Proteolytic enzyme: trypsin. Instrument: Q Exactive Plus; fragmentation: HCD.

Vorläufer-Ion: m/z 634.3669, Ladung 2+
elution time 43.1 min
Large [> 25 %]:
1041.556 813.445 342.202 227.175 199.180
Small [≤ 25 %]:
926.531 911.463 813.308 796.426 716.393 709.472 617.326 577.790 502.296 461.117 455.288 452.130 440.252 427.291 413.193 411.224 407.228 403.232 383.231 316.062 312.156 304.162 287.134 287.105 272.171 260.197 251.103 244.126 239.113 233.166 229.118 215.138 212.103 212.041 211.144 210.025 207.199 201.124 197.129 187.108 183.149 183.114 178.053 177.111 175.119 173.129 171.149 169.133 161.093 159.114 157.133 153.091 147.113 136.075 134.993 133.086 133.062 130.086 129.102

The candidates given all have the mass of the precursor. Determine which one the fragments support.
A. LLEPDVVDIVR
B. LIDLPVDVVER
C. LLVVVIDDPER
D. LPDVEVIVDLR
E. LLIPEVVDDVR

Choice B (LIDLPVDVVER). For the b and y ions, the match counts are 4 for A, 13 for B, 4 for C, 4 for D and 3 for E.

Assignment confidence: 0.99
Assignments: 169.133 (internal PV-CO) | 175.119 (y1) | 183.149 (internal LP-CO) | 197.129 (internal PV) | 199.180 (a2) | 201.124 (internal ID-CO) | 211.144 (internal LP) | 227.175 (b2) | 229.118 (internal ID) | 287.134 (y2-NH3) | 304.162 (y2) | 312.156 (internal PVD) | 342.202 (b3) | 403.232 (y3) | 407.228 (y7(2+)) | 411.224 (internal PVDV) | 427.291 (a4) | 455.288 (b4) | 502.296 (y4) | 617.326 (y5) | 716.393 (y6) | 796.426 (y7-NH3) | 813.445 (y7) | 926.531 (y8) | 1041.556 (y9)